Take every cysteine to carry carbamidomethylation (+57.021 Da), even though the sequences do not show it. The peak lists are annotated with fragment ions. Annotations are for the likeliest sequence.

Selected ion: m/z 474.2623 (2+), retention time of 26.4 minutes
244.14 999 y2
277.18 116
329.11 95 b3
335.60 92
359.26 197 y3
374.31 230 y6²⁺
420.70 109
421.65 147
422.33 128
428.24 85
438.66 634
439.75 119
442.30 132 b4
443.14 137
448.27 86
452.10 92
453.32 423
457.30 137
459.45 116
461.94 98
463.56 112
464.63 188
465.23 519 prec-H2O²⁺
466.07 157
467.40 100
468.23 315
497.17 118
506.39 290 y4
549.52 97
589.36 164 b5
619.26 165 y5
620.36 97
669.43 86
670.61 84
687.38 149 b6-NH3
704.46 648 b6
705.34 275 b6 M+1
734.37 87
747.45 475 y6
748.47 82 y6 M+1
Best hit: LSQIFDPK
Posterior probability: 0.99
Lower-ranked matches: none
Modifications: none
Elemental formula: C44H70N10O13
Mass error: -2.5 ppm
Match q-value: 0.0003
Stretches of unproven order: L1-S2, P7-K8

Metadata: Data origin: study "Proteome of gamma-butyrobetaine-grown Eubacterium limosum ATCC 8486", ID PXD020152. Organism: Eubacterium limosum. Recorded for this sample: strain: ATCC 8486; genome: CP019962.1; material: cells; treatment: gamma-butyrobetaine as growth substrate; dose: 50 mM; medium: defined anaerobic low salt medium. Enzyme: trypsin. MS used: Orbitrap Fusion. Fragment tolerance: 0.5 m/z.